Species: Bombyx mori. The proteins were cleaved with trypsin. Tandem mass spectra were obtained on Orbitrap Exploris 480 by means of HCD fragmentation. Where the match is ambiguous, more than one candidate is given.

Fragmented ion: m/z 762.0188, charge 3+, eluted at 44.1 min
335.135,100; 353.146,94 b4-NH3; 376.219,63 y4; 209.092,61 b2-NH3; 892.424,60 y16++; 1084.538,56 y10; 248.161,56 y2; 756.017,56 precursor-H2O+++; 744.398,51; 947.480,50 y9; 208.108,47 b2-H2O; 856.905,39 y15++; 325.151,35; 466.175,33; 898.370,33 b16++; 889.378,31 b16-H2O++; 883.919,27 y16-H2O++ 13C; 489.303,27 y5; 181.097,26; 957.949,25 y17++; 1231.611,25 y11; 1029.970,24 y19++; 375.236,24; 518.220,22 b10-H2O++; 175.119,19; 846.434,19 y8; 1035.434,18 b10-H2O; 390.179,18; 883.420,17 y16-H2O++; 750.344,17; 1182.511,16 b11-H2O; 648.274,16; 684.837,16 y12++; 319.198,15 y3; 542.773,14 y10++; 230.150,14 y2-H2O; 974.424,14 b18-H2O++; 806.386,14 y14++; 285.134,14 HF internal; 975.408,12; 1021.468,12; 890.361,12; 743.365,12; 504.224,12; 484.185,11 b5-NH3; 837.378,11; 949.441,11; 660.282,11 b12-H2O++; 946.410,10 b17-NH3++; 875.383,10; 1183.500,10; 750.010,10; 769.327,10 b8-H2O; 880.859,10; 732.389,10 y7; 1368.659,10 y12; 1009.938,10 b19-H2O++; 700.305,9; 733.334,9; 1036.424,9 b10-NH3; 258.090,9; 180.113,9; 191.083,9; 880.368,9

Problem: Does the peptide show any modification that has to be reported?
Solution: Modifications to report: none.

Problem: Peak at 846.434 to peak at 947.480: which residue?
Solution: The gap is 101.046, which matches threonine (T), residue mass 101.048.

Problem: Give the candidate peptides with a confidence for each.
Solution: QPGSMATNEHFHTNNEIGATK (almost certain)

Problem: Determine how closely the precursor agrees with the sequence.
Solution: That is an error of +0.3 ppm, since the calculated m/z is 762.0186.

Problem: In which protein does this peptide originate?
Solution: Vitelline membrane protein P90 (vmp90, R4I4E8), residues 347 to 367.

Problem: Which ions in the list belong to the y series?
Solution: y2, y3, y4, y5, y7, y8, y9, y10, y11, y12, y14, y15, y16, y17 and y19.

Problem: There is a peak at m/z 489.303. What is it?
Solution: For m/z 489.303, the assignment is y5: the last 5 residues (IGATK), charge 1+.